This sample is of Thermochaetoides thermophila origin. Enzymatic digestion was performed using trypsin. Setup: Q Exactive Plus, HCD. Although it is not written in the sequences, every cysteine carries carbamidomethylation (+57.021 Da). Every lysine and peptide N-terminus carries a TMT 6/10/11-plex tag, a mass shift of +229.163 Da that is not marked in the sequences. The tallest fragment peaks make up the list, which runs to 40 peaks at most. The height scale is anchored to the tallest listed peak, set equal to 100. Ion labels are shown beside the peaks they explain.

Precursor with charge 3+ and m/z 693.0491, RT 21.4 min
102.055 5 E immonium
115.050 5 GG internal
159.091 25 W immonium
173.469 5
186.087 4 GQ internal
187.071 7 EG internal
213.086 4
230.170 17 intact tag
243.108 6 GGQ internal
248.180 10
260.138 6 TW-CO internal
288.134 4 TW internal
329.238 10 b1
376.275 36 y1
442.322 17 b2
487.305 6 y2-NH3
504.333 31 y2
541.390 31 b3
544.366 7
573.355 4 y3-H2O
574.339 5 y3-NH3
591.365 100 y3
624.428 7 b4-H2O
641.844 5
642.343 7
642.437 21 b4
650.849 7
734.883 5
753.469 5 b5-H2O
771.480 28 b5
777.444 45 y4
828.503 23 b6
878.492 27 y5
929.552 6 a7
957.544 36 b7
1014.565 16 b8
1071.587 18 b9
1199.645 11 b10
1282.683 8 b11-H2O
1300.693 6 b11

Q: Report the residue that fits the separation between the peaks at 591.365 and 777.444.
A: The gap comes to 186.079. The residue that fits is tryptophan (W), residue mass 186.079.

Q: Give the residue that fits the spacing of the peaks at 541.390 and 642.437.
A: The step is 101.047; threonine (T) has residue mass 101.048 and matches it.

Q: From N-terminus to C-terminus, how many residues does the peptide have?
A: 15 residues long.

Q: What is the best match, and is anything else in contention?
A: VIVTEGEGGQTWSQK
ID confidence: high, 99%
Other contenders: n/a

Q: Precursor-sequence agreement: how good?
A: theoretical_mz=693.0492; error=-0.1 ppm.

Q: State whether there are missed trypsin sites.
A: No.

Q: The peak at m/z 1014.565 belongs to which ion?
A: The peak at m/z 1014.565 is assigned to b8, which represents the first 8 residues (VIVTEGEG), charge 1+.

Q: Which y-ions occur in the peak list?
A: y1, y2, y3, y4 and y5.